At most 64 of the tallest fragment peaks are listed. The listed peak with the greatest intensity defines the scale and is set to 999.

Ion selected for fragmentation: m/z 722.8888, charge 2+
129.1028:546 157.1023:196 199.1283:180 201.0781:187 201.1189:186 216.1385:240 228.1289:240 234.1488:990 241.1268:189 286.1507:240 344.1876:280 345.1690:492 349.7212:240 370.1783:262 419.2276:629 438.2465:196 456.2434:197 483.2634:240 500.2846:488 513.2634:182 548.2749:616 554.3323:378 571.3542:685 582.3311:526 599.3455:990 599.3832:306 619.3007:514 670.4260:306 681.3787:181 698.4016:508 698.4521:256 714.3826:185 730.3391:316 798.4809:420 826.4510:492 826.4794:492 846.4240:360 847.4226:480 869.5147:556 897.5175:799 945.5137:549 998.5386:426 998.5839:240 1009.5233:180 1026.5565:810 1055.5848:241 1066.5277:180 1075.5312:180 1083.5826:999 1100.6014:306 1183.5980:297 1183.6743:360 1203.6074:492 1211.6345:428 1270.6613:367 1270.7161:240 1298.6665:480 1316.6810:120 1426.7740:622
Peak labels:
234.1488 y2
419.2276 y4
548.2749 y5
619.3007 y6
846.4240 y8
945.5137 y9
286.1507 b2
500.2846 b4
599.3455 b5
826.4794 b7
897.5175 b8
1026.5565 b9
1083.5826 b10
1211.6345 b11
1298.6665 b12
129.1028 y1-H2O
216.1385 y2-H2O
344.1876 y3-H2O
730.3391 y7-NH3
1270.6613 y12-H2O
370.1783 b3-NH3
483.2634 b4-NH3
582.3311 b5-NH3
1009.5233 b9-NH3
571.3542 a5
798.4809 a7
1055.5848 a10
714.3826 p-NH3++
Candidate sequences:
#1 RETIVVQAEGQSK (0.99)
Modifications: none; Theoretical neutral mass: 1443.7682 Da; Precursor error: -3.5 ppm; Intensity explained: 60%; Bond coverage: 9 of 12; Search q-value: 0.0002; Protein: Coiled-coil domain-containing protein 40 (Ccdc40, Q8BI79); Location: 1018-1030; Precursor neutral mass: 1443.763 Da

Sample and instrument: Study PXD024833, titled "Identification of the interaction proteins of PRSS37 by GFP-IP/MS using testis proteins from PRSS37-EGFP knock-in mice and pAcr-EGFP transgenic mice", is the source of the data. Source organism: Mus musculus. Sample conditions: material: testis; genotype: PRSS37-EGFP knock-in heterozygous; extract: anti-GFP immunoprecipitation. Digestion: trypsin. Source instrument: TripleTOF 5600.